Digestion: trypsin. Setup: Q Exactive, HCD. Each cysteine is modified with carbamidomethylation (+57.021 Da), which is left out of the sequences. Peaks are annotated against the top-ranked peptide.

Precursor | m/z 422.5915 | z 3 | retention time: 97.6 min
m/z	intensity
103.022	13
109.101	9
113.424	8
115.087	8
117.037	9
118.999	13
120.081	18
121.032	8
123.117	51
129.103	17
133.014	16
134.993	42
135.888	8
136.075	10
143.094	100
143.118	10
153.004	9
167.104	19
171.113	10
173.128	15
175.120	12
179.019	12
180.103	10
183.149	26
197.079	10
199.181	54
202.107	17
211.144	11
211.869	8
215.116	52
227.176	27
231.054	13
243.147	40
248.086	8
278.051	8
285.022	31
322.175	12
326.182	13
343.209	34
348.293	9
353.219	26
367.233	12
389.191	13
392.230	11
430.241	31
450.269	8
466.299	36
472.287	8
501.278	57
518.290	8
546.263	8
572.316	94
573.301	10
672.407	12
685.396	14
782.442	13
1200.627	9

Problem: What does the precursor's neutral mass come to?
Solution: The value is 1264.753 Da, the product of (m/z − 1.00728) and 3.

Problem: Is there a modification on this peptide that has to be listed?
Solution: Nope.

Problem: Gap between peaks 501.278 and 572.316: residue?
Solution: The spacing comes out at 71.038. That corresponds to alanine (A), residue mass 71.037.

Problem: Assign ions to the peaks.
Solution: y1 175.120, y3 343.209, y4 430.241, y5 501.278, y6 572.316, y7 685.396, b2 227.176, y3-NH3 326.182, b4-H2O 367.233, b5-H2O 466.299, a2 199.181, PLAA internal 353.219

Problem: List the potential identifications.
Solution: IIASVPLAASPAR
Confidence: very high

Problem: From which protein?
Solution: Neuronal pentraxin receptor (Nptxr, Q99J85), residues 22 to 34.